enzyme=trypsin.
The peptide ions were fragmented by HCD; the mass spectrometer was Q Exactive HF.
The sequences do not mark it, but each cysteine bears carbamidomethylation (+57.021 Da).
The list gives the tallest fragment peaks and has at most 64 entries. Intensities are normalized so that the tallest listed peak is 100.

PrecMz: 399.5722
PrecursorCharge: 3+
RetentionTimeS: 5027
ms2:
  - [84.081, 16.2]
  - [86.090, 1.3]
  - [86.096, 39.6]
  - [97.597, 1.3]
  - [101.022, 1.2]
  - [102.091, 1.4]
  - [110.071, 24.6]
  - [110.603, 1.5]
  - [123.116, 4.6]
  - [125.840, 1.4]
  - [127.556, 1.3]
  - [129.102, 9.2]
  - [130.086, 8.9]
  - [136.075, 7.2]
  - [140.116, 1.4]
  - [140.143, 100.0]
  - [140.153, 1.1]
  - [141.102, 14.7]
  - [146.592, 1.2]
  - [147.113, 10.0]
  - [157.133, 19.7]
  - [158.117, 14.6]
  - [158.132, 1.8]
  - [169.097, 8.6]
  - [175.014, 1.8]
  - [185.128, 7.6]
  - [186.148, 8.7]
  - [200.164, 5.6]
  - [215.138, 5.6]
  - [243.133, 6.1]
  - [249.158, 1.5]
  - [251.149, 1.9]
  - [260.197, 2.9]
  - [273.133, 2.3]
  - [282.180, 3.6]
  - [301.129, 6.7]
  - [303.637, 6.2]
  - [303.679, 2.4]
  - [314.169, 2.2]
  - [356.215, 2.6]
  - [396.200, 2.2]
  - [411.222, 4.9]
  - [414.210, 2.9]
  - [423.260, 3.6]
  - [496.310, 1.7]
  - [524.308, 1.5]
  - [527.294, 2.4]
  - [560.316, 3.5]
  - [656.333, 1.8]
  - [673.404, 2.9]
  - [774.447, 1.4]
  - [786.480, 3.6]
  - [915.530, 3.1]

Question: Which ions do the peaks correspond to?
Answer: 84.081 imm K-NH3 | 86.096 imm L/I | 110.071 imm H | 129.102 y1-H2O | 130.086 y1-NH3 | 136.075 imm Y | 141.102 a2 | 147.113 y1 | 169.097 b2 | 260.197 y2 | 282.180 b3 | 314.169 int. ALE | 356.215 int. LEL | 411.222 b4 | 414.210 int. LHY | 423.260 y3 | 496.310 a5 | 524.308 b5 | 527.294 int. LLHY | 560.316 y4 | 673.404 y5 | 774.447 b7 | 786.480 y6 | 915.530 y7

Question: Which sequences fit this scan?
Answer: PALELLHYLK
Reliability: very strong, 99%

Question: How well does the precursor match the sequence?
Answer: The expected m/z is 399.5728, making the error -1.4 ppm.

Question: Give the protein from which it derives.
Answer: Small ribosomal subunit protein mS29 (DAP3, P51398, Homo sapiens), residues 104 to 113.

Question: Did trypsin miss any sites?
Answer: Count: 0.